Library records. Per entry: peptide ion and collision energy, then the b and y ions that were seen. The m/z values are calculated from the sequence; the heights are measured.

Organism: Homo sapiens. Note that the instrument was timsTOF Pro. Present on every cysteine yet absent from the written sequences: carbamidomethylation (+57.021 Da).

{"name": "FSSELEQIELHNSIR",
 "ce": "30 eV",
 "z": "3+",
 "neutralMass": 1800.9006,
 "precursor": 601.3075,
 "mz_array": [235.108,313.672,322.140,375.235,434.735,451.182,489.278,491.277,555.307,619.828,626.337,676.370,693.309,714.344,739.421,740.891,784.407,821.368,827.923,868.464,981.548,1109.606,1238.649],
 "intensity_array": [370,524,608,447,363,489,789,999,615,426,678,719,224,685,726,559,503,454,531,705,433,286,363],
 "label": ["b(2)","y(5)^2","b(3)","y(3)","y(7)^2","b(4)","y(4)","y(8)^2","y(9)^2","y(10)^2","y(5)","y(11)^2","b(6)","b(12)^2","y(6)","y(12)^2","y(13)^2","b(7)","y(14)^2","y(7)","y(8)","y(9)","y(10)"]}

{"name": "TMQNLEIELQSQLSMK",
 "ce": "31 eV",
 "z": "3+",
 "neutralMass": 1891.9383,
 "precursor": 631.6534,
 "mz_array": [233.095,278.153,365.185,467.755,475.197,478.269,588.281,606.328,693.360,717.324,821.419,830.408,934.503,959.450,1063.545,1176.629],
 "intensity_array": [810,628,522,643,560,189,394,500,696,999,515,68,575,553,462,469],
 "label": ["b(2)","y(2)","y(3)","y(8)^2","b(4)","y(4)","b(5)","y(5)","y(6)","b(6)","y(7)","b(7)","y(8)","b(8)","y(9)","y(10)"]}

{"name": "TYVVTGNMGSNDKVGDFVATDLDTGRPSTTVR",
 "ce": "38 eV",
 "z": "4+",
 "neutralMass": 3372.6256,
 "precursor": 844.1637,
 "mz_array": [265.118,274.187,364.187,463.255,476.283,564.303,601.828,659.341,660.367,709.865,745.384,794.918,866.408,868.452,893.409,954.477,974.538,978.462,1028.986,1320.140,1449.682],
 "intensity_array": [470,907,705,823,361,512,688,487,504,881,655,781,722,873,999,470,604,453,411,554,311],
 "label": ["b(2)","y(2)","b(3)","b(4)","y(4)","b(5)","y(11)^2","y(12)^2","y(6)","y(13)^2","y(14)^2","y(15)^2","b(8)","y(16)^2","b(17)^2","y(18)^2","y(9)","b(19)^2","b(20)^2","y(25)^2","b(28)^2"]}

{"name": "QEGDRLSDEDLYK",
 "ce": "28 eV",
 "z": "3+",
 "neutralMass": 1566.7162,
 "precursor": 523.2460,
 "mz_array": [310.176,423.260,515.725,538.287,569.791,573.239,627.304,655.815,667.330,720.336,782.357,869.389,1145.471],
 "intensity_array": [488,337,578,367,999,554,493,842,54,722,590,337,259],
 "label": ["y(2)","y(3)","b(9)^2","y(4)","y(9)^2","b(10)^2","y(10)^2","y(11)^2","y(5)","y(12)^2","y(6)","y(7)","b(10)"]}

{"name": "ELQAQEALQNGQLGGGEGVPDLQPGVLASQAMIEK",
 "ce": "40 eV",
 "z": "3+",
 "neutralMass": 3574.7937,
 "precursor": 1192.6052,
 "mz_array": [371.193,622.339,686.369,699.331,719.376,770.368,806.408,848.951,926.995,1011.511,1125.553,1133.591,1243.672,1310.634,1537.760],
 "intensity_array": [425,999,595,241,184,694,170,390,439,354,340,312,156,411,227],
 "label": ["b(3)","y(12)^2","y(13)^2","b(6)","y(6)","b(7)","y(7)","y(16)^2","y(18)^2","b(9)","b(10)","y(23)^2","y(12)","b(12)","b(15)"]}

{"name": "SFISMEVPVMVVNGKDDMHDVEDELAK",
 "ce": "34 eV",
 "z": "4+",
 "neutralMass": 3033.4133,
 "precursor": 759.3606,
 "mz_array": [235.108,331.234,348.192,435.224,460.277,593.774,651.288,695.307,704.346,803.415,858.381,891.428,907.915,957.449,1121.030,1121.537,1170.564,1230.566,1235.085,1352.601,1416.595],
 "intensity_array": [730,401,427,513,762,283,677,289,414,197,519,467,453,493,230,999,335,302,256,283,309],
 "label": ["b(2)","y(3)","b(3)","b(4)","y(4)","y(10)^2","y(11)^2","b(6)","y(6)","y(7)","y(15)^2","b(8)","y(16)^2","y(17)^2","y(20)^2","b(10)","y(21)^2","b(22)^2","y(22)^2","b(24)^2","y(12)"]}